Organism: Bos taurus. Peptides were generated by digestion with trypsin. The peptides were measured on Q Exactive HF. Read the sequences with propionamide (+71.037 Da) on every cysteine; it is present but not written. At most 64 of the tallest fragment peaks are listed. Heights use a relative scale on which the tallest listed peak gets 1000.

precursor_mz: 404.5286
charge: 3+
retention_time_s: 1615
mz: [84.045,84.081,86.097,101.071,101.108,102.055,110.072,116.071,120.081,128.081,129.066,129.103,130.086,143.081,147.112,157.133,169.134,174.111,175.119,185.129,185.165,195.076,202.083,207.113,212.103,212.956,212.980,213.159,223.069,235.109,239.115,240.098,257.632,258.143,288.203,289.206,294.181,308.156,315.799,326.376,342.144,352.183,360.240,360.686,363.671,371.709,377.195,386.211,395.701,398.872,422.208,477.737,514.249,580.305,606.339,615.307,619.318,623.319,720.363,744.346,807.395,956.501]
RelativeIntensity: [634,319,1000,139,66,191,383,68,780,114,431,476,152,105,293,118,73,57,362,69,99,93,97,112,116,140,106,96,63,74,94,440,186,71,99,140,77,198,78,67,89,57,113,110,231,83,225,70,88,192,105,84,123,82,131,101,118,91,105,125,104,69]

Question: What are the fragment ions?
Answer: 147.112 y1 +K, 294.181 y2 +F, 619.318 y5 +SHT, 720.363 y6 +T, 360.686 y6++, 807.395 y7 +S, 477.737 y8++ +F, 129.103 y1-H2O, 130.086 y1-NH3, 240.098 b2-H2O, 102.055 a1, 84.045 imm. E-H2O, 84.081 imm. K-NH3, 101.071 imm. Q, 101.108 imm. K, 110.072 imm. H, 120.081 imm. F

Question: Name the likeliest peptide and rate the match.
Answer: EQFSTSHTFK
ID confidence: 0.99

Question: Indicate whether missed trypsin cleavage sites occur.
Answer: No site was missed.

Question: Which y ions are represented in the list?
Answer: y1, y2, y5, y6, y7 and y8.

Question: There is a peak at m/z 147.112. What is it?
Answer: Peak at m/z 147.112, assigned y1: the last residue (K), charge 1+.